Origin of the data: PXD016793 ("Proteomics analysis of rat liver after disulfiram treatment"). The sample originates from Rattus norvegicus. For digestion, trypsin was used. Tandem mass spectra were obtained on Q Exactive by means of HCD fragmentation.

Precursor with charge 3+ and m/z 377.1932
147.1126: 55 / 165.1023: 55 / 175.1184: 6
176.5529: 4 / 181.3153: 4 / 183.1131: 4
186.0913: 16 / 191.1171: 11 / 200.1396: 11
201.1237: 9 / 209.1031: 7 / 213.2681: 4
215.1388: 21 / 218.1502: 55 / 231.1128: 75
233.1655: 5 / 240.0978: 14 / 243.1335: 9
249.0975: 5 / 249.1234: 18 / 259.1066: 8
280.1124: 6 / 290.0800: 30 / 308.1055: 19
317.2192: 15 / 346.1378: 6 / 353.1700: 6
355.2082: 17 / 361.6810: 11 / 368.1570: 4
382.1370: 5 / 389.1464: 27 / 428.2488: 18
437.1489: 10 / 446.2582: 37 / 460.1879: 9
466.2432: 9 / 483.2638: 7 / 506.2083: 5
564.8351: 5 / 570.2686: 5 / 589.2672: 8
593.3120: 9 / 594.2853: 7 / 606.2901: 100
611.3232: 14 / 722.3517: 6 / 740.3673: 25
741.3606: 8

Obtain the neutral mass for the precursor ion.
In daltons, 1128.558, from (m/z − 1.00728) × 3.

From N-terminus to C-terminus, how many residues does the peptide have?
9 residues in total.

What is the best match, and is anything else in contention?
* EFIEQQHAK (firm)

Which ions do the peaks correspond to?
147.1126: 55 [y1] / 165.1023: 55 [unknown] / 175.1184: 6 [unknown]
176.5529: 4 [unknown] / 181.3153: 4 [unknown] / 183.1131: 4 [unknown]
186.0913: 16 [unknown] / 191.1171: 11 [unknown] / 200.1396: 11 [y2-H2O]
201.1237: 9 [y2-NH3] / 209.1031: 7 [unknown] / 213.2681: 4 [unknown]
215.1388: 21 [unknown] / 218.1502: 55 [y2] / 231.1128: 75 [unknown]
233.1655: 5 [unknown] / 240.0978: 14 [unknown] / 243.1335: 9 [unknown]
249.0975: 5 [unknown] / 249.1234: 18 [a2] / 259.1066: 8 [b2-H2O]
280.1124: 6 [unknown] / 290.0800: 30 [unknown] / 308.1055: 19 [unknown]
317.2192: 15 [unknown] / 346.1378: 6 [unknown] / 353.1700: 6 [unknown]
355.2082: 17 [y3] / 361.6810: 11 [y6-H2O++] / 368.1570: 4 [unknown]
382.1370: 5 [unknown] / 389.1464: 27 [unknown] / 428.2488: 18 [unknown]
437.1489: 10 [unknown] / 446.2582: 37 [unknown] / 460.1879: 9 [unknown]
466.2432: 9 [y4-NH3] / 483.2638: 7 [y4] / 506.2083: 5 [unknown]
564.8351: 5 [unknown] / 570.2686: 5 [unknown] / 589.2672: 8 [unknown]
593.3120: 9 [unknown] / 594.2853: 7 [unknown] / 606.2901: 100 [unknown]
611.3232: 14 [y5] / 722.3517: 6 [y6-H2O] / 740.3673: 25 [y6]
741.3606: 8 [unknown]

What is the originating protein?
NADH dehydrogenase [ubiquinone] 1 beta subcomplex subunit 10 (Ndufb10, A6HCX0), residues 50 to 58.

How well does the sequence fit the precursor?
Theoretical m/z = 377.1927, thus error = +1.2 ppm.